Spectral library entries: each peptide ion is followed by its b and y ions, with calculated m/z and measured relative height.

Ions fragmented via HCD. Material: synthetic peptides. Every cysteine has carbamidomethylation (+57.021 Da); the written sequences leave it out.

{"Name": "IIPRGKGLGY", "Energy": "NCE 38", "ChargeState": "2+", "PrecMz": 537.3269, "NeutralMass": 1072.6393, "peaks": [[182.081, 24, "y1"], [227.175, 6, "b2"], [239.103, 10, "y2"], [424.243, 19, "y8++"], [480.785, 5, "y9++"], [537.303, 10, "y5"], [594.325, 3, "y6"], [665.446, 2, "b6"], [722.467, 6, "b7"], [750.426, 3, "y7"], [835.551, 4, "b8"], [847.478, 100, "y8"], [892.573, 2, "b9"], [960.562, 8, "y9"]]}

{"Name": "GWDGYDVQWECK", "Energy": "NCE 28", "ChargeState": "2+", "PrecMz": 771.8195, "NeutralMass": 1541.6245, "peaks": [[147.113, 11, "y1"], [244.108, 79, "b2"], [307.143, 45, "y2"], [359.135, 24, "b3"], [416.156, 10, "b4"], [436.186, 27, "y3"], [564.245, 2, "y8++"], [579.220, 4, "b5"], [622.265, 55, "y4"], [694.247, 2, "b6"], [743.309, 2, "y11++"], [750.324, 36, "y5"], [793.315, 6, "b7"], [849.392, 32, "y6"], [921.374, 2, "b8"], [964.419, 69, "y7"], [1107.453, 2, "b9"], [1127.483, 25, "y8"], [1184.504, 61, "y9"], [1299.531, 100, "y10"]]}

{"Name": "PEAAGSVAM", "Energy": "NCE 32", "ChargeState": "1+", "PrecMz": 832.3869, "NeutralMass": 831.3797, "peaks": [[150.058, 3, "y1"], [221.095, 5, "y2"], [227.103, 53, "b2"], [298.140, 100, "b3"], [369.177, 37, "b4"], [426.198, 16, "b5"], [513.230, 33, "b6"], [606.292, 3, "y7"], [612.299, 12, "b7"], [683.336, 11, "b8"]]}

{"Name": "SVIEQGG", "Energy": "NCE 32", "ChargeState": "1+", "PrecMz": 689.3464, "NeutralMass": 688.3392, "peaks": [[133.061, 20, "y2"], [187.108, 100, "b2"], [261.119, 76, "y3"], [300.192, 94, "b3"], [390.162, 17, "y4"], [429.234, 39, "b4"], [503.246, 9, "y5"], [614.314, 13, "b6"]]}